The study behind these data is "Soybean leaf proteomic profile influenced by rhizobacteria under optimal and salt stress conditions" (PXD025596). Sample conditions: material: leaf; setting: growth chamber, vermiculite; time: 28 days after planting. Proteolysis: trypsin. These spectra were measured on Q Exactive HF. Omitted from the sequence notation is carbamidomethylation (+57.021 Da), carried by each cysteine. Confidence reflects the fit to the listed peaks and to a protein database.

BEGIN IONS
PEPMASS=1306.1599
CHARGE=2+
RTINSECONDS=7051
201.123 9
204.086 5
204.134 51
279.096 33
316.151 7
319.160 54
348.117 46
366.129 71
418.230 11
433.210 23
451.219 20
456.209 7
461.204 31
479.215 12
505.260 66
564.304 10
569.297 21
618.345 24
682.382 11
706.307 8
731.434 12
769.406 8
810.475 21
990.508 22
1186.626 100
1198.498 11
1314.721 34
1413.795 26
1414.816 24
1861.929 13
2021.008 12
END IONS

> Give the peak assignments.
201.123 -> int(SI); 204.134 -> y2; 279.096 -> b2; 316.151 -> int(DSI); 319.160 -> y3; 348.117 -> b3-H2O; 366.129 -> b3; 418.230 -> y4; 451.219 -> a4; 456.209 -> int(PVGSD); 461.204 -> b4-H2O; 479.215 -> b4; 505.260 -> y5; 618.345 -> y6; 731.434 -> y7; 990.508 -> y10; 1186.626 -> y12; 1314.721 -> y13; 1413.795 -> y14; 1861.929 -> y18

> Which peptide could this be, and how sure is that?
1. YDSILGTFDADVKPVGSDIISVDGK: firm

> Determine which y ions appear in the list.
y2, y3, y4, y5, y6, y7, y10, y12, y13, y14 and y18.

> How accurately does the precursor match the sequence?
theoretical_mz=1306.1605; error=-0.5 ppm.

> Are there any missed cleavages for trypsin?
No missed sites.